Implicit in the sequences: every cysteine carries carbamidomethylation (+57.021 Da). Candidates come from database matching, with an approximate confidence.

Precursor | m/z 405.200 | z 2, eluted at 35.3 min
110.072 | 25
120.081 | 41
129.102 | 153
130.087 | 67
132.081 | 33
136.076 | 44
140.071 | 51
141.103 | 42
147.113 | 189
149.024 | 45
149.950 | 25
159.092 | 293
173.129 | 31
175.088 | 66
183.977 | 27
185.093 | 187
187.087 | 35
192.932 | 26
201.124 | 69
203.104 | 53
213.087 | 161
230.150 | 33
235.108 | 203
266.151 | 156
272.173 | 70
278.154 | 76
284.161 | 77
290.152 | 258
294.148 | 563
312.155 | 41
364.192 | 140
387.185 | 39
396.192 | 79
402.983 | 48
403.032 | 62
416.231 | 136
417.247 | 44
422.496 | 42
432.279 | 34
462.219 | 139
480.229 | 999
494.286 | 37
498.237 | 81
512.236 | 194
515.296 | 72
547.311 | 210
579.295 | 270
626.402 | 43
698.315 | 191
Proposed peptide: ETVWM(ox)K (0.90)
Calculated mass: 808.3789 Da
Bond coverage: 4 of 5
Source protein: Gem-associated protein 4 (GEMIN4, P57678)
Protein positions: 609-614
Observed mass: 808.385 Da
Order taken from the database: E1-T2
Matched peaks:
129.10,y1-H2O
130.09,y1-NH3
147.11,y1
159.09,imm(W)
173.13,int TV-CO
201.12,int TV
203.10,a2
213.09,b2-H2O
230.15,y2-CH4SO
290.15,y4++
294.15,y2
312.16,b3-H2O
396.19,precursor-H2O++
416.23,y3-CH4SO
462.22,y3-H2O
480.23,y3
498.24,b4-H2O
515.30,y4-CH4SO
579.30,y4

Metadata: The specimen is from Homo sapiens. The proteins were cleaved with trypsin. Peptides were fragmented with HCD.